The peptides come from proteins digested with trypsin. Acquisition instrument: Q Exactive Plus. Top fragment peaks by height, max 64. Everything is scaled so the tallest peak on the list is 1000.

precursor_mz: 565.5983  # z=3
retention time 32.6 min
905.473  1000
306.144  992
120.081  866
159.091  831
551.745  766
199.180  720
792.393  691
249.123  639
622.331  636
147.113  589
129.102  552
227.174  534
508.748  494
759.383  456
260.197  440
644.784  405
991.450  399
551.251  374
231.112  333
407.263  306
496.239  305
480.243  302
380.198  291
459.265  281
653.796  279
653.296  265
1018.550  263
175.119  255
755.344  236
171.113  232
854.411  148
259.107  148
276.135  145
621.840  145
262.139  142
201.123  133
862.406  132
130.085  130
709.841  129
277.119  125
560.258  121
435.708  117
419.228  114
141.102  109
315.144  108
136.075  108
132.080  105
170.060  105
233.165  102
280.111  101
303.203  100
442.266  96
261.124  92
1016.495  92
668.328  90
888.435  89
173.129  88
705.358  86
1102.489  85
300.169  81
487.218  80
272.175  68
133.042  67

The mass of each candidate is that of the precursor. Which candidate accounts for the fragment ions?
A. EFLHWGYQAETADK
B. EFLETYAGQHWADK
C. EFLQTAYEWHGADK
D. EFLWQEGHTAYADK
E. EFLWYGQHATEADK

D. Matched b and y ions by option: 5 for A, 5 for B, 5 for C, 10 for D and 6 for E.

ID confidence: confident, 99%
Peak identities: 147.11 -> y1 | 262.14 -> y2 | 496.24 -> y4 | 668.33 -> y6 | 862.41 -> y8 | 991.45 -> y9 | 560.26 -> y10^2 | 653.30 -> y11^2 | 709.84 -> y12^2 | 277.12 -> b2 | 129.10 -> y1-H2O | 130.09 -> y1-NH3 | 487.22 -> y9-H2O^2 | 1102.49 -> y10-NH3 | 551.25 -> y10-H2O^2 | 551.75 -> y10-NH3^2 | 644.78 -> y11-NH3^2 | 259.11 -> b2-H2O | 249.12 -> a2 | 306.14 -> int(AYA) | 120.08 -> imm F | 136.08 -> imm Y | 159.09 -> imm W | 653.80 -> y11^2 13C